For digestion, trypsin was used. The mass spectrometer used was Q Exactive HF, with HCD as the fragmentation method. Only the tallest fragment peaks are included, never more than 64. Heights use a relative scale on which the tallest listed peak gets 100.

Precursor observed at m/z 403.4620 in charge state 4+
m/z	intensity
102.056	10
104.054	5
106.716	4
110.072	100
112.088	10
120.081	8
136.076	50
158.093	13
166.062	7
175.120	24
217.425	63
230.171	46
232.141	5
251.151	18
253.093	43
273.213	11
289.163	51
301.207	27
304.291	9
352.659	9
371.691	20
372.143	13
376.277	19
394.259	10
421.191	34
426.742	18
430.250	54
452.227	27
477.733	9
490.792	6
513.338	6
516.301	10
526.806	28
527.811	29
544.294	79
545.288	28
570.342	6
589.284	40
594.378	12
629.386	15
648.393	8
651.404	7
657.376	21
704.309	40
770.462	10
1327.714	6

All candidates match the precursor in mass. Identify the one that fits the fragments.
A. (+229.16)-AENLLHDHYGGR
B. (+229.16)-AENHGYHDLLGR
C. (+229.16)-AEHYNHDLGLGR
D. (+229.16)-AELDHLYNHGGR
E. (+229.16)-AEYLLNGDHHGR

Answer: A
Matched b and y ions stand at 14 for A, 5 for B, 4 for C, 5 for D and 4 for E.

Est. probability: 99%
Peak labels: 175.12 y1 +R; 232.14 y2 +G; 289.16 y3 +G; 452.23 y4 +Y; 589.28 y5 +H; 704.31 y6 +D; 352.66 y6^2; 421.19 y7^2 +H; 477.73 y8^2 +L; 301.21 b1 +(+229.16)-A; 430.25 b2 +E; 544.29 b3 +N; 657.38 b4 +L; 770.46 b5 +L; 158.09 y1-17; 273.21 a1; 516.30 a3; 629.39 a4; 251.15 internal-LH; 253.09 internal-HD; 102.06 immonium E; 110.07 immonium H; 112.09 immonium R-17; 136.08 immonium Y; 230.17 whole tag